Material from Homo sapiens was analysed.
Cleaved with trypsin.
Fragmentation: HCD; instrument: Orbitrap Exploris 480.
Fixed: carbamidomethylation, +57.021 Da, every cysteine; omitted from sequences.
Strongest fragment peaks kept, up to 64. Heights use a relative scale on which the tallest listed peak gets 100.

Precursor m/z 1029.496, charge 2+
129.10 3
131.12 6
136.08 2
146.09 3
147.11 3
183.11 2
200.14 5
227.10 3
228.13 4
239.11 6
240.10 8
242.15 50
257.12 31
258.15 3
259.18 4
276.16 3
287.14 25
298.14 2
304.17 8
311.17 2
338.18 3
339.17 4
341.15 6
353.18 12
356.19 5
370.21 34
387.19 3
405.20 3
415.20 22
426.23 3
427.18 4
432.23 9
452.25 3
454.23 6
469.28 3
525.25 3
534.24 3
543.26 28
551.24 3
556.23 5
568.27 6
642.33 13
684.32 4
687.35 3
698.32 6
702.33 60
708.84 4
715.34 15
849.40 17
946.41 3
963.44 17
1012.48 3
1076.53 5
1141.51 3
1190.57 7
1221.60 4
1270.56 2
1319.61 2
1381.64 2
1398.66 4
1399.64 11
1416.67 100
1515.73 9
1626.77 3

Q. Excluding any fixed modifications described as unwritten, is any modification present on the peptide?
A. Yes, the following: acetylation on the N-terminus.

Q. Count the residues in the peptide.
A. The peptide is 17 residues long.

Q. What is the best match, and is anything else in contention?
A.
1) (ac)-MLQQVPENINFPAEEEK: confident

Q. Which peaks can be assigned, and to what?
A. 129.10 [y1-H2O], 147.11 [y1], 200.14 [internal QV-CO], 227.10 [internal PE], 228.13 [internal QV], 242.15 [internal LQ], 257.12 [internal QQ], 258.15 [y2-H2O], 276.16 [y2], 287.14 [b2], 298.14 [internal PAE], 341.15 [internal PEN], 356.19 [internal QQV], 370.21 [internal LQQ], 387.19 [y3-H2O], 405.20 [y3], 415.20 [b3], 427.18 [internal PAEE], 454.23 [internal QVPE], 469.28 [internal LQQV], 525.25 [b4-H2O], 534.24 [y4], 543.26 [b4], 556.23 [internal PAEEE], 568.27 [internal PENIN], 642.33 [b5], 684.32 [y6-H2O], 702.33 [y6], 708.84 [y12++], 715.34 [internal PENINF], 849.40 [y7], 946.41 [y8-NH3], 963.44 [y8], 1076.53 [y9], 1190.57 [y10], 1319.61 [y11], 1398.66 [y12-H2O], 1399.64 [y12-NH3], 1416.67 [y12], 1515.73 [y13], 1626.77 [y14-NH3]